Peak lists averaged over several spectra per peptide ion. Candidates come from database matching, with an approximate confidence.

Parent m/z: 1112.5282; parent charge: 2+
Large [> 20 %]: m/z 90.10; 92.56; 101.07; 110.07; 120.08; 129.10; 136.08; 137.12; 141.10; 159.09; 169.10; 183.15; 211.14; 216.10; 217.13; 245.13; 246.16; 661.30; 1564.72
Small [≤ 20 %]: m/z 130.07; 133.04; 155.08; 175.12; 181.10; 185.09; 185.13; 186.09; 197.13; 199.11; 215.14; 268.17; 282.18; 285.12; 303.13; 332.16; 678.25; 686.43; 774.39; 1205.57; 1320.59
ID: TNSPFLPFDCSQIIWNDAR (very high)
PTMs: none | Elemental formula: C100H146N26O30S | Monoisotopic mass: 2223.0419 Da | Matched intensity: 37% | Protein's organism: Escherichia coli | Residues the ladder does not order: T1-N2, P4-L6, P7-F8, C10-I13, W15-D17
What each peak is: imm. Q = 101.07, imm. F = 120.08, imm. W = 159.09, y1 = 175.12, b2 = 216.10, y2 = 246.16, b3-H2O = 285.12, b3 = 303.13, internal SPF = 332.16, y5 = 661.30, internal PFDCSQ = 678.25, y6 = 774.39, y10 = 1205.57, y11 = 1320.59, y13 = 1564.72

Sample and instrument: Source organism: Escherichia coli. MS2 fragmentation method: HCD.